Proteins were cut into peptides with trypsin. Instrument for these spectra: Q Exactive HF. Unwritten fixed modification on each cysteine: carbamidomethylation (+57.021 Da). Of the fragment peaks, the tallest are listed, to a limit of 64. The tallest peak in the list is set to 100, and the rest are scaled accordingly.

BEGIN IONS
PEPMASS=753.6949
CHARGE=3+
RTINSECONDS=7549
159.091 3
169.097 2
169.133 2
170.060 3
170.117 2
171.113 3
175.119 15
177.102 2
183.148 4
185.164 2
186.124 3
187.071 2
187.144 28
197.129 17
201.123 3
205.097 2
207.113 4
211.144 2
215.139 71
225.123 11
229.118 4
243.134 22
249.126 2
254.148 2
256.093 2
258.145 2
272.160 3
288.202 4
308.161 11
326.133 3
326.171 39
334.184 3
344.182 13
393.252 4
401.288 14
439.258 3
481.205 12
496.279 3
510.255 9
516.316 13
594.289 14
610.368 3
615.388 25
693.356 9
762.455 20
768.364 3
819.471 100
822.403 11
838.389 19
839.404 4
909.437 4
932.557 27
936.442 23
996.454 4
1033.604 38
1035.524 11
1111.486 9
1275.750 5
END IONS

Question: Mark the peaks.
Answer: 258.145 (y2-H2O); 326.133 (b3-H2O); 481.205 (b4); 510.255 (y4); 594.289 (b5); 693.356 (b6); 822.403 (b7); 838.389 (y7); 909.437 (y8); 936.442 (b8); 996.454 (y9); 1035.524 (b9); 1111.486 (y10)

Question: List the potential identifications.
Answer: DDLHLVENVLDSAAQEYAEK, very strong, 99%